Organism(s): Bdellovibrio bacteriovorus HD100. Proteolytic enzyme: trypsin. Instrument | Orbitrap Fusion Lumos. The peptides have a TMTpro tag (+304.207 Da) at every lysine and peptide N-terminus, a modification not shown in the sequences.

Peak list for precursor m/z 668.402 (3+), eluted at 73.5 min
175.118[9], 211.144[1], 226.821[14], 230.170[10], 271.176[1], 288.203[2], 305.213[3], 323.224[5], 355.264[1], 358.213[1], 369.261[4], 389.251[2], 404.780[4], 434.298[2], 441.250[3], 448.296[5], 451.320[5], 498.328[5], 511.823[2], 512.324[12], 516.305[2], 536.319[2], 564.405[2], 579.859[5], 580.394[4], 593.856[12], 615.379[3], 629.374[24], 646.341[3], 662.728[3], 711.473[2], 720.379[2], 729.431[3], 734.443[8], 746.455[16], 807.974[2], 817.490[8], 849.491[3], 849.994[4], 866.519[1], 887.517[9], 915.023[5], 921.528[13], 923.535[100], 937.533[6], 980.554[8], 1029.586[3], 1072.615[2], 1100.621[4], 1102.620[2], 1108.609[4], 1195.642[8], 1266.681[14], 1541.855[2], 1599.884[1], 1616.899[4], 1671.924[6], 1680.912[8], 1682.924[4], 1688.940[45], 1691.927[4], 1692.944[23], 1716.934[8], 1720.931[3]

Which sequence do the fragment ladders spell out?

Precursor m/z 668.402, charge 3+, neutral mass 2002.184 Da.

We read the y series from the C-terminus, starting from water plus a proton (19.018):
y1 175.118: +156.100 = R
y2 288.203: +113.085 = L/I
y3 389.251: +101.048 = T
y4 536.319: +147.068 = F
y6 746.455: +210.136 = a gap that fits L/I + P (order open)
y7 817.490: +71.035 = A
y8 980.554: +163.064 = Y
y9 1108.609: +128.055 = Q
y10 1195.642: +87.033 = S
y11 1266.681: +71.039 = A
Taking the last y ion from MH+ leaves 736.51 = K(+304.21) with the terminal +304.21

So far the sequence reads KASQYA(210.136 Da)FTLR, with masses in place of the unread parts. L is written for L/I.

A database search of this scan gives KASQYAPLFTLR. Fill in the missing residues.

210.136 Da is PL, whose residues add up to 210.137.
The whole peptide comes to 2002.186 Da, against 2002.184 measured.

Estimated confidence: 99%
Fragment assignments:
| m/z | ion |
|---|---|
| 175.118 | y1 |
| 271.176 | y2-NH3 |
| 288.203 | y2 |
| 305.213 | tag ion |
| 358.213 | internal-PLF |
| 369.261 | b1++ |
| 389.251 | y3 |
| 404.780 | b2++ |
| 448.296 | b3++ |
| 512.324 | b4++ |
| 536.319 | y4 |
| 593.856 | b5++ |
| 629.374 | b6++ |
| 662.728 | precursor-NH3+++ |
| 729.431 | y6-NH3 |
| 734.443 | b8++ |
| 746.455 | y6 |
| 807.974 | b9++ |
| 817.490 | y7 |
| 849.491 | b10-H2O++ |
| 849.994 | b10-NH3++ |
| 980.554 | y8 |
| 1108.609 | y9 |
| 1195.642 | y10 |
| 1266.681 | y11 |